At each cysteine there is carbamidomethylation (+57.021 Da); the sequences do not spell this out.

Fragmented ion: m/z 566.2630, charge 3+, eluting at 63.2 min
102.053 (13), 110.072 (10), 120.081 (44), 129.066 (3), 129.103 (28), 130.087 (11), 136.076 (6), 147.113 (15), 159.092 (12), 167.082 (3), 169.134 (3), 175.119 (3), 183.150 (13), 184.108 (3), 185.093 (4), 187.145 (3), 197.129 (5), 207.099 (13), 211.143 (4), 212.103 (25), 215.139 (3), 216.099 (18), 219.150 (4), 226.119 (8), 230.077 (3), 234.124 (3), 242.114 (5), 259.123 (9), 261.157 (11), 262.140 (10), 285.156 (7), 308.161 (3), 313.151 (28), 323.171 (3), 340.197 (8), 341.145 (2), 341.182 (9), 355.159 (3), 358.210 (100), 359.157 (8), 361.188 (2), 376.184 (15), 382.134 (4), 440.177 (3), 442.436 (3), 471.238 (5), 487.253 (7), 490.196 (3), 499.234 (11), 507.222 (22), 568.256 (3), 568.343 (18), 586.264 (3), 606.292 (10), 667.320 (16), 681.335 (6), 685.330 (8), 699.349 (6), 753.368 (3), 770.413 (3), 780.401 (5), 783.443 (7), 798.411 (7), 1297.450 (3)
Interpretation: IGDNGMLENFVMNDK (0.90)
Mods: none
Elemental formula: C71H113N19O25S2
Precursor mass error: +4.4 ppm
Share of listed intensity explained: 27%
Bond coverage: 6 of 14
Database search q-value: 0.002
Precursor neutral mass: 1695.767 Da
Order not fixed by the main ion series: I1-N9
Matched peaks:
102.053 13 unassigned
110.072 10 unassigned
120.081 44 immonium F
129.066 3 unassigned
129.103 28 y1-H2O
130.087 11 y1-NH3
136.076 6 unassigned
147.113 15 y1
159.092 12 unassigned
167.082 3 unassigned
169.134 3 unassigned
175.119 3 unassigned
183.150 13 unassigned
184.108 3 unassigned
185.093 4 unassigned
187.145 3 unassigned
197.129 5 unassigned
207.099 13 unassigned
211.143 4 unassigned
212.103 25 unassigned
215.139 3 unassigned
216.099 18 unassigned
219.150 4 unassigned
226.119 8 unassigned
230.077 3 unassigned
234.124 3 unassigned
242.114 5 unassigned
259.123 9 unassigned
261.157 11 unassigned
262.140 10 y2
285.156 7 unassigned
308.161 3 unassigned
313.151 28 unassigned
323.171 3 unassigned
340.197 8 unassigned
341.145 2 unassigned
341.182 9 unassigned
355.159 3 unassigned
358.210 100 unassigned
359.157 8 y3-NH3
361.188 2 int NFV
376.184 15 y3
382.134 4 unassigned
440.177 3 b5-NH3
442.436 3 unassigned
471.238 5 unassigned
487.253 7 unassigned
490.196 3 y4-NH3
499.234 11 unassigned
507.222 22 y4
568.256 3 unassigned
568.343 18 unassigned
586.264 3 unassigned
606.292 10 y5
667.320 16 unassigned
681.335 6 unassigned
685.330 8 unassigned
699.349 6 unassigned
753.368 3 y6
770.413 3 unassigned
780.401 5 unassigned
783.443 7 unassigned
798.411 7 unassigned
1297.450 3 unassigned
Probable second peptide in the scan: VPSGAWSLITNPIPNK [z=3] - b2 197.129, y2 261.157, b4 341.182, y3 358.210, y5 568.343, b7 685.330, y7 783.443, b8 798.411

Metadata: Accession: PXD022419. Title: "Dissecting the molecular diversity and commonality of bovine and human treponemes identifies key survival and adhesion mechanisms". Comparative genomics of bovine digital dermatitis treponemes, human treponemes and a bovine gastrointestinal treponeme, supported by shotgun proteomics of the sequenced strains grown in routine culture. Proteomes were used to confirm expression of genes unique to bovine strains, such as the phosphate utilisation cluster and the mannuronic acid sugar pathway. Protease: trypsin. Mass spectrometer: Q Exactive.